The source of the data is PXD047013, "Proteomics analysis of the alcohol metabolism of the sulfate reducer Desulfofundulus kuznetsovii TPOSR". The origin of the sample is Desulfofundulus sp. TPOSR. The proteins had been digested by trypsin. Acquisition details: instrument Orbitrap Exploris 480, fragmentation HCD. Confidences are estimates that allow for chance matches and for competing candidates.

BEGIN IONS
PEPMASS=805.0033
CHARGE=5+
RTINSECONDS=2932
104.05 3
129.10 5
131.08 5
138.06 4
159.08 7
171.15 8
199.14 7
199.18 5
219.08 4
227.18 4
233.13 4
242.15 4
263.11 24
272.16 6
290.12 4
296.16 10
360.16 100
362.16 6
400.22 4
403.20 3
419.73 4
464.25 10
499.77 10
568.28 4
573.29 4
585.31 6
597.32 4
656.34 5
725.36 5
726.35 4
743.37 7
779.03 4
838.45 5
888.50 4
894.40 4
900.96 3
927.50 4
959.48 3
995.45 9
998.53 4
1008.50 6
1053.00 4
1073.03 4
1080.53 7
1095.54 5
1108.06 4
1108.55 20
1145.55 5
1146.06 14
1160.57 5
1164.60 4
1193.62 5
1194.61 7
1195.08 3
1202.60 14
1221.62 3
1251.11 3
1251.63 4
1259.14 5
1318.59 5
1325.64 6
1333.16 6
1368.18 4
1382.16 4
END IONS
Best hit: SALQNAASIAAM(ox)ILTTETLVAEKPEKEKDTGMGGGMPPM(ox)
ID confidence: probable
Not ruled out: none found
Chemical formula: C169H286N44O60S4
Theoretical neutral mass: 4019.9564 Da
Intensity explained: 55%
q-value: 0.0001
Neutral mass: 4019.980 Da
Order taken from the database: S1-A2, N5-A6, I9-A10, T15-L19, V20-M36, P38-M39
Explained peaks:
| m/z | ion |
|---|---|
| 263.11 | y2 |
| 360.16 | y3 |
| 1053.00 | y20^2 |
| 1325.64 | y25^2 |
| 1382.16 | y26^2 |
| 959.48 | y27^3 |
| 1008.50 | y28^3 |
| 159.08 | b2 |
| 272.16 | b3 |
| 400.22 | b4 |
| 585.31 | b6 |
| 656.34 | b7 |
| 743.37 | b8 |
| 927.50 | b10 |
| 998.53 | b11 |
| 1145.55 | b12 |
| 296.16 | y3-CH4SO |
| 894.40 | y17-H2O^2 |
| 568.28 | b6-NH3 |
| 725.36 | b8-H2O |
| 726.35 | b8-NH3 |
| 838.45 | b9-H2O |
| 131.08 | a2 |
| 199.18 | IL-CO internal |
| 219.08 | AM(ox) internal |
| 227.18 | IL internal |
| 242.15 | LQ internal |
| 290.12 | AAM(ox) internal |
| 403.20 | IAAM(ox) internal |
| 104.05 | imm M |